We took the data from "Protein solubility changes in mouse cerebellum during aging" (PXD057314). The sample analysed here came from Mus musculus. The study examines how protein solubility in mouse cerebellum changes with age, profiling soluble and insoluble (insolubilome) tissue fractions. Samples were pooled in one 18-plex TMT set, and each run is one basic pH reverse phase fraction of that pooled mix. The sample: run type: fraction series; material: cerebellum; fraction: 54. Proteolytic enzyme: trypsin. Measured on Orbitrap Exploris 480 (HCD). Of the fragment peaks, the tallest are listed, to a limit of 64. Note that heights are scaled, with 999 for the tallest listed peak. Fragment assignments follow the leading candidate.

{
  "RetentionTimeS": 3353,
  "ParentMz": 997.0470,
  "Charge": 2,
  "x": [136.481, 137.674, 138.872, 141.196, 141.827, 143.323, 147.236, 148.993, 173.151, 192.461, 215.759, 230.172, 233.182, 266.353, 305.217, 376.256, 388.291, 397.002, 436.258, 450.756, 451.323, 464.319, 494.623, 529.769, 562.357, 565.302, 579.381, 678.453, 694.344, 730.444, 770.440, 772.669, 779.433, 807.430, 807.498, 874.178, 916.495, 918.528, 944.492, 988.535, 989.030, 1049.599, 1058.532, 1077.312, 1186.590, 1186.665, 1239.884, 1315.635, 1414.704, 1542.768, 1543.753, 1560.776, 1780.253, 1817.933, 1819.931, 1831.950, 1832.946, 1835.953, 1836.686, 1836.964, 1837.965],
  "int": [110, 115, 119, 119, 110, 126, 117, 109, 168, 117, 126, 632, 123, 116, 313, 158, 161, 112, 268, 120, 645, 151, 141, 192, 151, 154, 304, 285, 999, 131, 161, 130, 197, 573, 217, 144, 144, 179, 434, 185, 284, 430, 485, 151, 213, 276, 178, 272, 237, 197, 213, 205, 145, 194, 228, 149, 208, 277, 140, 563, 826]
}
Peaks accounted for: {"y1": 451.32, "y2": 579.38, "y3": 678.45, "y4": 807.50, "y6": 1049.60, "y7": 1186.67, "b1": 436.26, "b2": 565.30, "b3": 694.34, "b4": 807.43, "b5": 944.49, "b6": 1058.53, "b6++": 529.77, "b7": 1186.59, "b8": 1315.64, "b9": 1414.70, "b10": 1542.77, "y2-NH3": 562.36, "y5-NH3": 918.53, "a4": 779.43, "a5": 916.50, "parent-NH3++": 988.54, "whole tag": 305.22, "parent-NH3++ 13C": 989.03}
Assignment: (+304.21)-MEELHNQEVQK(+304.21)
Match confidence: high, 99%
Mods: a TMTpro tag on the N-terminus and a TMTpro tag on K11; Elemental formula: C73[13C]14H143N19[15N]4O27S; Monoisotopic mass: 1992.0596 Da; Bonds covered: 10 of 10; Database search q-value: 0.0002; From protein: Non-POU domain-containing octamer-binding protein (Nono, Q99K48); Position in protein: 328-338; Protein's organism: Mus musculus; Observed mass: 1992.079 Da; Order not fixed by the main ion series: none